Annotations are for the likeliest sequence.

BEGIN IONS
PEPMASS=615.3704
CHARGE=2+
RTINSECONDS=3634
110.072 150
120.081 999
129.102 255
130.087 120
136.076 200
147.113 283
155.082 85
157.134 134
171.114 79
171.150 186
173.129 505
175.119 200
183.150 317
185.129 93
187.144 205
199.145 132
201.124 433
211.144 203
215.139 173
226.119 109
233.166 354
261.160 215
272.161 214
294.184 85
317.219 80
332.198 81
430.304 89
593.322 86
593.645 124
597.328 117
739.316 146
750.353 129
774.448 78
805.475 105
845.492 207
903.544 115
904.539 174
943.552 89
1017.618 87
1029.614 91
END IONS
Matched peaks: 129.10 -> y1-H2O, 130.09 -> y1-NH3, 147.11 -> y1, 173.13 -> a2, 201.12 -> b2, 272.16 -> b3, 317.22 -> y3, 430.30 -> y4, 845.49 -> y8, 1029.61 -> y10
Rank 1: SLAIANMVLGLK
ID confidence: confident, 99%
Other candidates: -
Matched intensity: 30%
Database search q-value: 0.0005

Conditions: The sample was sourced from Triticum aestivum. Conditions of this sample: material: protoplasts; genotype: transient expression of TaSGT1-GFP; treatment: bait TaSGT1-GFP; time: 16 h after transfection; extract: immunoprecipitation eluate. Digestion was done with trypsin. Peptide fragmentation: HCD.